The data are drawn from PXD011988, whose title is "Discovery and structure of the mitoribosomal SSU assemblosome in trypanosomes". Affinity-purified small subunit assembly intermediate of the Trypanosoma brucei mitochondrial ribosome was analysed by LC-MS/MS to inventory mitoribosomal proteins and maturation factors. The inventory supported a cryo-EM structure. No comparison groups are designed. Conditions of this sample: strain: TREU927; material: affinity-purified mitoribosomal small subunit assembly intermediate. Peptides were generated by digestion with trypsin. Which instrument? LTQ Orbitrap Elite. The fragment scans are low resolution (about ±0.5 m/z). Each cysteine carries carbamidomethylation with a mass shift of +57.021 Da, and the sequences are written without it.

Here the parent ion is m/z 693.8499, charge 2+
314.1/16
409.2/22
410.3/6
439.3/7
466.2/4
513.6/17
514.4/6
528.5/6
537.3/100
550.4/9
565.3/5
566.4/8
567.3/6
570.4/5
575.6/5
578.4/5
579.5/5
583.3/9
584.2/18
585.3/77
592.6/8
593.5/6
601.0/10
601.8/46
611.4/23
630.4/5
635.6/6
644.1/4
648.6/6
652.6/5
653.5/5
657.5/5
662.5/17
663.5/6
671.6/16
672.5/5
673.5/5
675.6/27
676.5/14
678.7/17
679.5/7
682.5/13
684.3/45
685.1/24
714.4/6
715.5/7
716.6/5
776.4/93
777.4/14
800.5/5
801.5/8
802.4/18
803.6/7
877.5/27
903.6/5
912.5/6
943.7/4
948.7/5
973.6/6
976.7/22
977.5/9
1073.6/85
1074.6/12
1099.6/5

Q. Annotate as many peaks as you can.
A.
776.4  y7
877.5  y8
439.3  y8(2+)
976.7  y9
1073.6  y10
537.3  y10(2+)
601.8  y11(2+)
314.1  b3
611.4  b6
777.4  y7 13C
977.5  y9 13C
1074.6  y10 13C

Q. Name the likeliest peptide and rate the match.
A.
  AIEPVTPGSMEQK - 99%

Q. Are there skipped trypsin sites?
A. It has none.

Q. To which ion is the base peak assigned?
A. m/z 537.3 is assigned as y10(2+), that is, the last 10 residues (PVTPGSMEQK), charge 2+.

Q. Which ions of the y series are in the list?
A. y7, y8, y9, y10 and y11.

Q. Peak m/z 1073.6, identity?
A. Peak m/z 1073.6 -> y10: the last 10 residues (PVTPGSMEQK), charge 1+.